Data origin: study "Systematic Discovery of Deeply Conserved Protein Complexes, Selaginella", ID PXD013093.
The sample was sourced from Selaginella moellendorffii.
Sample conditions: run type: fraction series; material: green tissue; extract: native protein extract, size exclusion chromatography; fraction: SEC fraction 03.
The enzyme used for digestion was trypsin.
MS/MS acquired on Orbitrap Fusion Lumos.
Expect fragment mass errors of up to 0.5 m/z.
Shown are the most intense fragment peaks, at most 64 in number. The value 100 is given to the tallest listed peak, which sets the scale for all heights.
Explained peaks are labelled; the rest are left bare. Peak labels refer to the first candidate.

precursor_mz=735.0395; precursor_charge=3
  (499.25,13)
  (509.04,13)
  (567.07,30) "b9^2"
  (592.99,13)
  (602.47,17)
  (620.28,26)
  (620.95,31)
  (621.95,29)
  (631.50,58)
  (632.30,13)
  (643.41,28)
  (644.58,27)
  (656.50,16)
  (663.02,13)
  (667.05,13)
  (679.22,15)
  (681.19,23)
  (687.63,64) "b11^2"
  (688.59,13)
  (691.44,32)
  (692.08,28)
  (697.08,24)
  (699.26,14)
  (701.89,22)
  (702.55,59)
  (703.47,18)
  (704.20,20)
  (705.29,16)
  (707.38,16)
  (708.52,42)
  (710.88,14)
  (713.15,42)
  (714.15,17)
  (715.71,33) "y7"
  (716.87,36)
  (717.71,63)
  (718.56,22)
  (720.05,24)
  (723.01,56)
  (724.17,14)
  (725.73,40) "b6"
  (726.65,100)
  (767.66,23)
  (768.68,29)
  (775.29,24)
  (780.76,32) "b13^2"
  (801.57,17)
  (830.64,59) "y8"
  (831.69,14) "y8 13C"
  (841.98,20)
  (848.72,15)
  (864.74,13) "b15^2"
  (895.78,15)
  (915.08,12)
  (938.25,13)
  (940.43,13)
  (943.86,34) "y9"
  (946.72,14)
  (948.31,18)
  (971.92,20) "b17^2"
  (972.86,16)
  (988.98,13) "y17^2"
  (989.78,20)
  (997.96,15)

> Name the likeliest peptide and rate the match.
NLRDPEPYFQLDAPATIDK - very strong, 99%

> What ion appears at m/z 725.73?
The peak at m/z 725.73 is b6: the first 6 residues (NLRDPE), charge 1+.